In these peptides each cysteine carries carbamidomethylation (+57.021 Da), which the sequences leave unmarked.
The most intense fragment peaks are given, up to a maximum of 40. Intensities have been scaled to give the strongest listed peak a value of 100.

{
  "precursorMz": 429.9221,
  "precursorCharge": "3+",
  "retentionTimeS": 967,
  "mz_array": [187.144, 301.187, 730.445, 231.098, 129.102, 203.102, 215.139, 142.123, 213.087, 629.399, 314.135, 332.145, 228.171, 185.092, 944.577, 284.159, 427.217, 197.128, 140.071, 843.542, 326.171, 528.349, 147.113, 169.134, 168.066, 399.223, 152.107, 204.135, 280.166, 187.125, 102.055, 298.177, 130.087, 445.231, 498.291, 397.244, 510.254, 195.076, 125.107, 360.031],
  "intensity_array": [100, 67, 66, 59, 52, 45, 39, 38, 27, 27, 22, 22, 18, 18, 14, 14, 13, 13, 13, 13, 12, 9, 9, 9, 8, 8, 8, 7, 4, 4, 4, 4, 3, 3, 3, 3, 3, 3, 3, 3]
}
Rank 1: ITETITTVKPGK (confidence 99%)
Modifications: none
Elemental formula: C57H102N14O19
Mass error: -0.1 ppm
Share of listed intensity explained: 84%
Bond coverage: 9 of 11
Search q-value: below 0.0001
Residues the ladder does not order: I1-T2, V8-K9
Annotation: E immonium = 102.055, y1-H2O = 129.102, y1-NH3 = 130.087, y1 = 147.113, int. TT-H2O = 185.092, a2 = 187.144, b2-H2O = 197.128, int. TT = 203.102, y2 = 204.135, int. TE-H2O = 213.087, b2 = 215.139, int. VK = 228.171, int. TE = 231.098, y3-NH3 = 284.159, y3 = 301.187, int. TET-H2O = 314.135, b3-H2O = 326.171, int. TET = 332.145, b4-H2O = 427.217, b4 = 445.231, y5 = 528.349, y6 = 629.399, y7 = 730.445, y9 = 944.577

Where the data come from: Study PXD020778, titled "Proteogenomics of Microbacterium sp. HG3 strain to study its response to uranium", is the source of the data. The sample was taken from Microbacterium sp. Conditions of this sample: strain: HG3. For digestion, trypsin was used. Data were collected on Q Exactive HF.